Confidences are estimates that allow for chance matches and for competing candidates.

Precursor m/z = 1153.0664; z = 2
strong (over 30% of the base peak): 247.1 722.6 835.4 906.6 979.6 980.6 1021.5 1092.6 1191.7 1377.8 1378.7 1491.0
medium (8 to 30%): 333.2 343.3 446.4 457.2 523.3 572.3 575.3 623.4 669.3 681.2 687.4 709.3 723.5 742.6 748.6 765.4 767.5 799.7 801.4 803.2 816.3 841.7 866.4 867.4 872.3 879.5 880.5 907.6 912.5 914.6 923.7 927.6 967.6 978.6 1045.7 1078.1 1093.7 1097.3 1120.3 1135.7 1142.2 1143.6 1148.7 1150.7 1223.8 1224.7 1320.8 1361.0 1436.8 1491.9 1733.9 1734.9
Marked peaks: 333.2 (y3), 343.3 (b3), 446.4 (y4), 572.3 (b5), 575.3 (y5), 669.3 (b6-H2O), 687.4 (b6), 722.6 (y6), 723.5 (y6 iso1), 835.4 (y7), 906.6 (y8), 907.6 (y8 iso1), 967.6 (b9-H2O), 1021.5 (y9), 1092.6 (y10), 1093.7 (y10 iso1), 1191.7 (y11), 1320.8 (y12), 1377.8 (y13), 1378.7 (y13 iso1), 1491.0 (y14), 1491.9 (y14 iso1), 1733.9 (y16), 1734.9 (y16 iso1)
Call: VENTQDQLGEVADALFEIADK (prob. 0.99)
PTMs: none
Monoisotopic mass: 2304.1121 Da
Mass error: +2.7 ppm
Explained intensity: 48%
Bond coverage: 15 of 20

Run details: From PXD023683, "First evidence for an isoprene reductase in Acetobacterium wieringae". Recorded for this sample: organism: enrichment culture (Acetobacterium wieringae and Comamonas sp.); material: cells; medium: H2/bicarbonate minimal medium; treatment: isoprene; time: 10 days. The peptides result from digestion with trypsin. Instrument = Orbitrap Fusion Lumos; fragmentation = HCD. MS2 resolution: low (0.5 m/z tolerance).